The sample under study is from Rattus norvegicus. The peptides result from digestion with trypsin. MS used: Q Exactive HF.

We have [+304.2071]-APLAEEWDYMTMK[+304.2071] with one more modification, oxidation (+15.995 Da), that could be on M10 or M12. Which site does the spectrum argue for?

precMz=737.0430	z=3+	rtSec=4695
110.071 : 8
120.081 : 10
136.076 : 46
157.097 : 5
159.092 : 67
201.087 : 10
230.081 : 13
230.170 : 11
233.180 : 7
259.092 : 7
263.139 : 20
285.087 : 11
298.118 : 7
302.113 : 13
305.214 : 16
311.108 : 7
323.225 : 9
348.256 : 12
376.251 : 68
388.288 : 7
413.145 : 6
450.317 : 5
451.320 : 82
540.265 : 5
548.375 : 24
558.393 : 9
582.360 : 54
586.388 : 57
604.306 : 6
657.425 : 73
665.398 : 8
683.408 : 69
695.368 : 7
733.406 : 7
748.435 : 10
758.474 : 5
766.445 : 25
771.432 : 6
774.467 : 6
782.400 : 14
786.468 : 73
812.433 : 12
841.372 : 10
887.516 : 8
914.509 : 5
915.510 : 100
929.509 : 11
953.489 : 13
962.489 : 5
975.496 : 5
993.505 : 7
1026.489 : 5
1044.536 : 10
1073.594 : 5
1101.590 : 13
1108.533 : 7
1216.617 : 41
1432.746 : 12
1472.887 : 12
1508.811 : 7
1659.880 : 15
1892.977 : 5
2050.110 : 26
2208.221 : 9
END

It sits on M10: [+304.2071]-APLAEEWDYM[+15.9949]TMK[+304.2071]. y(2) at 582.360 and y(3) at 683.408 will fit M10 but will not fit M12.

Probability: 99%
Fragment annotation: 451.320 -> y(1), 582.360 -> y(2), 683.408 -> y(3), 993.505 -> y(5), 1108.533 -> y(6), 376.251 -> b(1), 586.388 -> b(3), 657.425 -> b(4), 786.468 -> b(5), 915.510 -> b(6), 1101.590 -> b(7), 1216.617 -> b(8), 665.398 -> y(3)-H2O, 766.445 -> y(4)-CH4SO, 812.433 -> y(4)-H2O, 929.509 -> y(5)-CH4SO, 975.496 -> y(5)-H2O, 1044.536 -> y(6)-CH4SO, 348.256 -> a(1), 558.393 -> a(3), 758.474 -> a(5), 887.516 -> a(6), 1073.594 -> a(7), 201.087 -> AE internal, 259.092 -> EE internal, 302.113 -> WD internal, 311.108 -> YM[+15.9949] internal, 540.265 -> PLAEE internal, 136.076 -> immonium Y, 159.092 -> immonium W, 305.214 -> intact tag